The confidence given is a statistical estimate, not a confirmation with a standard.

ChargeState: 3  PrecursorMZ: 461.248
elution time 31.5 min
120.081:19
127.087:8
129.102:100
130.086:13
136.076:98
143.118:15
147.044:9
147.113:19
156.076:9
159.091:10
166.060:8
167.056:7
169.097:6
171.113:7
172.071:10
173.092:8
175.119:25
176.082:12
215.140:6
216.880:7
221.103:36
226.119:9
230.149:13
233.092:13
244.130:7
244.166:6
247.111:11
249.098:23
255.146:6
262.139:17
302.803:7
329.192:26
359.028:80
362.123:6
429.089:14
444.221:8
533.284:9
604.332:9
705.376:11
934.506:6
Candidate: YNGITKTATAVDK
Estimated confidence: secure, 99%
Mods: none; Formula: C60H100N16O21; Explained intensity: 40%; Bond coverage: 6 of 12; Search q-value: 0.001; Order taken from the database: Y1-I4, T5-K6, T9-V11
Explained peaks: 129.102: y(1)-H2O, 130.086: y(1)-NH3, 136.076: immonium Y, 147.113: y(1), 244.130: y(2)-H2O, 262.139: y(2), 533.284: y(5), 604.332: y(6), 705.376: y(7), 934.506: y(9)

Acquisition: Sample details: material: conidial surface peptides (trypsin shaving); medium: potato dextrose agar. Proteins were digested with trypsin. Note that the instrument was Q Exactive HF.